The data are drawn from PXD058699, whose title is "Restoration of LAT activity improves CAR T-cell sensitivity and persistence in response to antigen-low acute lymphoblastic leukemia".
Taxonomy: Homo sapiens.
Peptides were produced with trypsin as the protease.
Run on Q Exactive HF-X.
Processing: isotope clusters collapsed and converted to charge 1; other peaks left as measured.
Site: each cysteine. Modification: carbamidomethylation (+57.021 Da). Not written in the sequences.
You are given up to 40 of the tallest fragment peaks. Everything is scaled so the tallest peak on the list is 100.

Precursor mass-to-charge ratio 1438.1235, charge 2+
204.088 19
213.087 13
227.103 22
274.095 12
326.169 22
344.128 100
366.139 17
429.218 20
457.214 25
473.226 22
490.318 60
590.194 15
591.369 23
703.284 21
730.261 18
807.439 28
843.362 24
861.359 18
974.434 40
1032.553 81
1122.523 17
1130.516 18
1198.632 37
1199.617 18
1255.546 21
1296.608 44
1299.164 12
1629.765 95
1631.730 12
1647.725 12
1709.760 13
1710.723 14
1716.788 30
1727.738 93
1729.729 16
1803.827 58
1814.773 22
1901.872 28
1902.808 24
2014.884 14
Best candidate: DMPMDISALSSPSCSPS[Phospho]PQSETPLEK[Label:2H(4)]
Conf.: fairly confident
Calculated monoisotopic mass: 2874.2312 Da
Cleavages seen: 12 of 25
Protein: SUMO-interacting motif-containing protein 1 (SIMC1, Q8NDZ2)
Protein positions: 363-388
Ion assignments: 344.128 (b3) | 457.214 (PMDI internal) | 490.318 (y4) | 590.194 (b5) | 591.369 (y5) | 703.284 (b6) | 807.439 (y7) | 861.359 (b8) | 974.434 (b9) | 1032.553 (y9) | 1198.632 (y11-H3PO4) | 1296.608 (y11) | 1629.765 (y15-H3PO4) | 1709.760 (y15-H2O) | 1710.723 (y15-NH3) | 1716.788 (y16-H3PO4) | 1727.738 (y15) | 1803.827 (y17-H3PO4) | 1814.773 (y16) | 2014.884 (y18)